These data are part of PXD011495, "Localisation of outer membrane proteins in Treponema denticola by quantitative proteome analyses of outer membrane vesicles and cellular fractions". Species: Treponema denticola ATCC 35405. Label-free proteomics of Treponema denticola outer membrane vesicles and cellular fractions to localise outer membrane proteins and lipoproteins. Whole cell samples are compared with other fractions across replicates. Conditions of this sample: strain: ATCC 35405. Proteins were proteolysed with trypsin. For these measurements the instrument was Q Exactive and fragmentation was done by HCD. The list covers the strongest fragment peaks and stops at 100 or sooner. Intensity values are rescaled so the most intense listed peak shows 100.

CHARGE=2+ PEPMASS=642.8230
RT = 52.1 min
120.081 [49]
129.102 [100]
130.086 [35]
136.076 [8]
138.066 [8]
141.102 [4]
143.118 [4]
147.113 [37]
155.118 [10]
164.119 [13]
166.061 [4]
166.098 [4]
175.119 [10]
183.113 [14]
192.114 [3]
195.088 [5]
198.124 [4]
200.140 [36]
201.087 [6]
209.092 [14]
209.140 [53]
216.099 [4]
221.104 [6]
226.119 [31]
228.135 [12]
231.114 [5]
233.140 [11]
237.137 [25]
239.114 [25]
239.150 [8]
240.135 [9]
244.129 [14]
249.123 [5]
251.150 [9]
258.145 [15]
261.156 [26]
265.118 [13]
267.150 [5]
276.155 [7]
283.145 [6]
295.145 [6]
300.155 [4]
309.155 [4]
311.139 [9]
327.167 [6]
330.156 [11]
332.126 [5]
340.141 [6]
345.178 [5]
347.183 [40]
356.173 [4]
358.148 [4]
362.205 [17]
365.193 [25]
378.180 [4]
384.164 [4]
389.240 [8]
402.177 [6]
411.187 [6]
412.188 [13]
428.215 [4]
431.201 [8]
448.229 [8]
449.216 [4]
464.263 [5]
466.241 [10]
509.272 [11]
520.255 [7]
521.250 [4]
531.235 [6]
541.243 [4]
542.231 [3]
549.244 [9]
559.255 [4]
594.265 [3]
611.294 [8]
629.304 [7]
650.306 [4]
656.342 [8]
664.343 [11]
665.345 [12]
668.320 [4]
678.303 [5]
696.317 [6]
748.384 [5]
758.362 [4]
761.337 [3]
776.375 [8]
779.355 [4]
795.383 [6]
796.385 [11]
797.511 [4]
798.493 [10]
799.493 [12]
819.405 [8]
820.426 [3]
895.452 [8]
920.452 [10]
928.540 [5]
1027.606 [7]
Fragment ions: 147.11 (y1), 261.16 (y2), 362.21 (y3), 509.27 (y4), 656.34 (y5), 819.41 (y6), 920.45 (y7), 228.14 (b2), 365.19 (b3), 466.24 (b4), 629.30 (b5), 776.38 (b6), 129.10 (y1-H2O), 130.09 (y1-NH3), 244.13 (y2-NH3), 345.18 (y3-NH3), 520.26 (y8-H2O 2+), 347.18 (b3-H2O), 448.23 (b4-H2O), 449.22 (b4-NH3), 611.29 (b5-H2O), 758.36 (b6-H2O), 200.14 (a2), 748.38 (a6), 384.16 (HTY-H2O internal), 402.18 (HTY internal), 412.19 (TYF internal), 549.24 (HTYF internal), 559.26 (TYFF internal), 120.08 (imm(F)), 136.08 (imm(Y))
Rank 1: NLHTYFFTNK (confidence 99%)
Mods: none
Theoretical neutral mass: 1283.6299 Da
Mass error: +1.2 ppm
Share of listed intensity explained: 49%
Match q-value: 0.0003
Protein: Oligopeptide/dipeptide ABC transporter, ATP-binding protein (TDE_1068, F7IU52)
Location: 10-19
Taxon: Treponema denticola
Precursor neutral mass: 1283.631 Da
Order taken from the database: N1-L2